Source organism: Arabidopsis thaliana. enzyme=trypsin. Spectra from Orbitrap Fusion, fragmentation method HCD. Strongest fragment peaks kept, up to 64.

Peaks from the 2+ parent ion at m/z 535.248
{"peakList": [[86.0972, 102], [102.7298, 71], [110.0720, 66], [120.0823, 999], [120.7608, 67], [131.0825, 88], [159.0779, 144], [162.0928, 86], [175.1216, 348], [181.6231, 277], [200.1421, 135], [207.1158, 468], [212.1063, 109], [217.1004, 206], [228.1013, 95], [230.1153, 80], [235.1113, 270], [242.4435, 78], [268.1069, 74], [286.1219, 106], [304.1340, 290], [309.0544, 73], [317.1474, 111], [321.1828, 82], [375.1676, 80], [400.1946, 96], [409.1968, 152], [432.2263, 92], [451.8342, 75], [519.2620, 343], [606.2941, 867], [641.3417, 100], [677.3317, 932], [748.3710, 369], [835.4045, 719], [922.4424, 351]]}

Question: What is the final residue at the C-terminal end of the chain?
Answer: Arginine, written R.

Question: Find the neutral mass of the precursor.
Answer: The expression (m/z − 1.00728) × 2 evaluates to 1068.481 Da.

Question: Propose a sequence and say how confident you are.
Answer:
* FSSAASSAADR, very high, 99%

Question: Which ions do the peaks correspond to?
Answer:
y1 +R	175.1216
y4 +AAD	432.2263
y5 +S	519.2620
y6 +S	606.2941
y7 +A	677.3317
y8 +A	748.3710
y9 +S	835.4045
y10 +S	922.4424
b2 +FS	235.1113
y9-H2O^2	409.1968
b2-H2O	217.1004
b3-H2O	304.1340
a2	207.1158
int. SA-CO	131.0825
int. SA	159.0779
int. SAA-H2O	212.1063
int. SAA	230.1153
imm F	120.0823

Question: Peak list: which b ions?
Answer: b2.